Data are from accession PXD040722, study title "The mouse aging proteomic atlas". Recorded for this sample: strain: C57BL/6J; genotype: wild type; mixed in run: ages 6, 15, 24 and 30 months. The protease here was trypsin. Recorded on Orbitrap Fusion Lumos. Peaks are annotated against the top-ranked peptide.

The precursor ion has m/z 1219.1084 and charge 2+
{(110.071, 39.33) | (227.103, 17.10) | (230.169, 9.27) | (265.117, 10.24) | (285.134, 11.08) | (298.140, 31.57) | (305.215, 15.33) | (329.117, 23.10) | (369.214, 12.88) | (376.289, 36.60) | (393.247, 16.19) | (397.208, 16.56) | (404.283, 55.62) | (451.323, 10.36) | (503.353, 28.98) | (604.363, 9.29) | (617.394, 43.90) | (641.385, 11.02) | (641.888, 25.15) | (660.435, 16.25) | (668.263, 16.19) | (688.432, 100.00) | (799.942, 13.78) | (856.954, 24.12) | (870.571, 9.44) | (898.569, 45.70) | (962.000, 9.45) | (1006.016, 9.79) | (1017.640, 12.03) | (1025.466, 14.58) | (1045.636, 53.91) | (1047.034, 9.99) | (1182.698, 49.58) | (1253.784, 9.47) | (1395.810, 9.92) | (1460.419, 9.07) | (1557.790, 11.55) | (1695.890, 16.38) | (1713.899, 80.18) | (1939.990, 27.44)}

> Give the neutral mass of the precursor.
The neutral mass is 2436.202 Da, from (m/z − 1.00728) × 2.

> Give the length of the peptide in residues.
The peptide has 19 residues.

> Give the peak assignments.
y2 329.117, b1 404.283, b2 503.353, b3 617.394, b4 688.432, b6 898.569, b7 1045.636, b8 1182.698, b9++ 641.385, b10 1395.810, b13++ 856.954, y2-CH4SO 265.117, a1 376.289, a4 660.435, a6 870.571, a7 1017.640, internal PE 227.103, internal FH 285.134, internal PEA 298.140, internal PEAV 397.208, immonium H 110.071, intact tag 305.215

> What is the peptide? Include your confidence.
#1 [+304.2071]-VVNAPIFHVNSDDPEAVM[+15.9949]Y (99%)

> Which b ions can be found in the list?
b1, b2, b3, b4, b6, b7, b8, b9, b10 and b13.

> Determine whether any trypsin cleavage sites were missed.
Zero.

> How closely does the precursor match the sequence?
Calculation gives m/z 1219.1051, hence an error of +2.7 ppm.